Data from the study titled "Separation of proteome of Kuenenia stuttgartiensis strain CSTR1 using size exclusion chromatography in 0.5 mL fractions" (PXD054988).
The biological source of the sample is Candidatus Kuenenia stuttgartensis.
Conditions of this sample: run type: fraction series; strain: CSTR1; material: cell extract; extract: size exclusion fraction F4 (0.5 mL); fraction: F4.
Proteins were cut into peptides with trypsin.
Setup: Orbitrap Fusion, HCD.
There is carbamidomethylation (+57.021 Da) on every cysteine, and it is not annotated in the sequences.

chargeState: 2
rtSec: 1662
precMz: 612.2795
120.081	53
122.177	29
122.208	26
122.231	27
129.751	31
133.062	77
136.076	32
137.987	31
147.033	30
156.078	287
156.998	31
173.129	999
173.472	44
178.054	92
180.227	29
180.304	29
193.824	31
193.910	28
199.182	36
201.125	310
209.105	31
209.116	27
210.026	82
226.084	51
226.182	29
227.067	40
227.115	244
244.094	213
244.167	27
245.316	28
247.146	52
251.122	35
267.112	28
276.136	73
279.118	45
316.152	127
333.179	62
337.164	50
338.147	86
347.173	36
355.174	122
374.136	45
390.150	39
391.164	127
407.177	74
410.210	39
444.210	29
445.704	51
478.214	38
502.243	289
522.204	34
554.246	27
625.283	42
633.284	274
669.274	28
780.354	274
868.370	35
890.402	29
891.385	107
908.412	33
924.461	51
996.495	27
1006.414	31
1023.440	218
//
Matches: {"SLDQFMFQAH": "99%"}
Chemical formula: C55H78N14O16S
Precursor error: +0.3 ppm
Matched intensity: 75%
Bonds covered: 8 of 9
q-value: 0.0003
From protein: Putative hydroxylamine oxidoreductase hao (hao_2, A0A2C9CG41)
Position in protein: 393-402
Protein's organism: Kuenenia stuttgartiensis
Measured neutral mass: 1222.544 Da
Cleavage: one end was not made by the enzyme
Fragment ions: 173.129 -> a2; 201.125 -> b2; 502.243 -> y4; 156.078 -> y1; 780.354 -> y6; 633.284 -> y5; 227.115 -> y2; 1023.440 -> y8; 244.094 -> DQ internal; 316.152 -> b3; 391.164 -> DQF internal; 355.174 -> y3; 891.385 -> y7-17; 338.147 -> y3-17; 407.177 -> QFM internal; 276.136 -> QF internal; 120.081 -> immonium F; 337.164 -> y3-18; 279.118 -> FM internal; 478.214 -> MFQA internal; 347.173 -> FQA internal; 251.122 -> FM-28 internal; 522.204 -> DQFM internal; 908.412 -> y7; 209.105 -> y2-18; 1006.414 -> y8-17; 444.210 -> b4; 554.246 -> QFMF internal